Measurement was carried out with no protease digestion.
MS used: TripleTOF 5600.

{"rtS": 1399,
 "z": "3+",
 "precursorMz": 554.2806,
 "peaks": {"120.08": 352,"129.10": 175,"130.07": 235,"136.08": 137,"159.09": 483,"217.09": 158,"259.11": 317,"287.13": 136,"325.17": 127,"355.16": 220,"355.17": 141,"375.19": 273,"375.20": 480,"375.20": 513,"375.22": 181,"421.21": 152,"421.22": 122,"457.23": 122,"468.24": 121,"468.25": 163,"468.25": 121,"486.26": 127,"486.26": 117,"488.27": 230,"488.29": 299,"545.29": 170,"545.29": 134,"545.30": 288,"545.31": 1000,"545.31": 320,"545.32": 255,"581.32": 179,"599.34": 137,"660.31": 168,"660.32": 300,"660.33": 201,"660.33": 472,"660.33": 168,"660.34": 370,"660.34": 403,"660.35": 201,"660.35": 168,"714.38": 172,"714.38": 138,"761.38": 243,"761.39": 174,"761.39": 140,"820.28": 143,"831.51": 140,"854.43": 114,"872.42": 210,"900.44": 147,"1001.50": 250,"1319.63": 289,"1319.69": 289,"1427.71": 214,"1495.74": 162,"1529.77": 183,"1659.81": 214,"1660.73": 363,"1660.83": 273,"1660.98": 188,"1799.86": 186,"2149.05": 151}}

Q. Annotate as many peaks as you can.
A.
375.20 y3 +ARE
488.29 y4 +I
545.31 y5 +G
660.33 y6 +D
761.38 y7 +T
486.26 b4
599.34 b5 +I
714.38 b6 +D
900.44 b7 +W
1001.50 b8 +T
287.13 y2-NH3
355.16 b3-H2O
468.25 b4-H2O
581.32 b5-H2O
1495.74 b13-H2O
1660.83 precursor
457.23 internal-DLID
159.09 W immonium

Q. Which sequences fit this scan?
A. EKDLIDWTDGIARE (0.99)

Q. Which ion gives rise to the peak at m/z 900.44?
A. mz=900.44; ion=b7; description=the first 7 residues (EKDLIDW), charge 1+

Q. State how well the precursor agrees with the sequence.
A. The calculated m/z comes out at 554.2774, for an error of +5.7 ppm.